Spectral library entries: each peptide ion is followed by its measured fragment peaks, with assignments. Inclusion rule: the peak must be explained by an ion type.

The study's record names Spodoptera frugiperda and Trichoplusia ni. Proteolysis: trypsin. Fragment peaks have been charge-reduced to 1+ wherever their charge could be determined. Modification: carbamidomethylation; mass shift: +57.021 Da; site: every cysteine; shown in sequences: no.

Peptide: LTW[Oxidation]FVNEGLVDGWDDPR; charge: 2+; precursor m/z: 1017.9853
120.081/8.7 [imm(F)] 175.119/14.9 [y1] 187.144/3.1 [a2] 197.129/2.8 [b2-H2O] 215.139/3.8 [b2]
244.092/2.8 [NE internal] 255.145/3.6 [y2-NH3] 272.172/100.0 [y2] 328.186/2.4 [LVD internal] 399.204/2.1 [b3-H2O]
417.214/2.7 [b3] 745.327/7.7 [y6] 860.351/4.0 [y7] 959.417/3.3 [y8] 1129.526/5.4 [y10]
1372.617/4.1 [y12]
Match confidence: good

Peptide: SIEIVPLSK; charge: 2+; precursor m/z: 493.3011
129.102/23.2 [y1-H2O] 130.087/10.6 [y1-NH3] 147.113/19.8 [y1] 173.129/100.0 [a2] 201.124/25.8 [b2]
216.134/4.0 [y2-H2O] 234.145/15.7 [y2] 298.176/9.6 [PLS internal] 330.169/4.6 [b3] 426.272/4.4 [y4-H2O]
444.282/57.2 [y4] 543.350/8.1 [y5] 656.434/3.8 [y6] 785.474/10.5 [y7]
Match confidence: firm

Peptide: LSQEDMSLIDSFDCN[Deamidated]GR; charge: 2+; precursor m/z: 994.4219
120.081/14.1 [imm(F)] 158.093/6.0 [y1-NH3] 173.128/7.1 [a2] 175.119/14.5 [y1] 183.113/11.6 [b2-H2O]
198.087/5.3 [SQ-H2O internal] 201.123/11.3 [b2] 215.114/4.3 [y2-NH3] 216.098/23.0 [SQ internal] 230.113/9.1 [QE-CO internal]
232.140/100.0 [y2] 240.097/4.0 [QE-H2O internal] 258.108/16.0 [QE internal] 311.172/14.7 [b3-H2O] 345.140/10.4 [SQE internal]
347.167/9.8 [y3] 355.125/9.9 [QED-H2O internal] 373.135/14.4 [QED internal] 458.224/6.5 [b4] 460.166/13.9 [SQED internal]
507.198/50.4 [y4] 555.245/5.9 [b5-H2O] 622.226/11.1 [y5] 769.291/11.6 [y6] 856.321/65.7 [y7]
954.321/4.7 [y8-NH3] 971.350/69.6 [y8] 1084.437/64.8 [y9] 1197.522/39.7 [y10] 1284.552/58.9 [y11]
1415.589/27.9 [y12] 1530.615/24.0 [y13] 1659.672/6.6 [y14]
Match confidence: firm

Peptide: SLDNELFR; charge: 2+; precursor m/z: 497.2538
112.087/1.3 [imm(R-NH3)] 120.081/10.9 [imm(F)] 158.092/3.1 [y1-NH3] 173.129/100.0 [a2] 175.119/18.9 [y1]
183.113/1.5 [b2-H2O] 201.123/13.8 [b2] 226.083/1.6 [NE-H2O internal] 229.118/2.0 [LD internal] 230.077/4.1 [DN internal]
233.165/1.7 [LF-CO internal] 244.093/3.2 [NE internal] 261.158/1.8 [LF internal] 305.161/6.5 [y2-NH3] 316.151/2.0 [b3]
322.188/10.2 [y2] 357.177/2.2 [NEL internal] 359.120/8.0 [DNE internal] 418.245/2.8 [y3-NH3] 435.272/11.8 [y3]
472.204/1.9 [LDNE internal] 546.303/2.0 [y4-H2O] 564.315/6.3 [y4] 661.330/3.0 [y5-NH3] 678.357/23.7 [y5]
775.372/1.7 [y6-H2O] 776.359/6.2 [y6-NH3] 793.384/48.8 [y6]
Match confidence: firm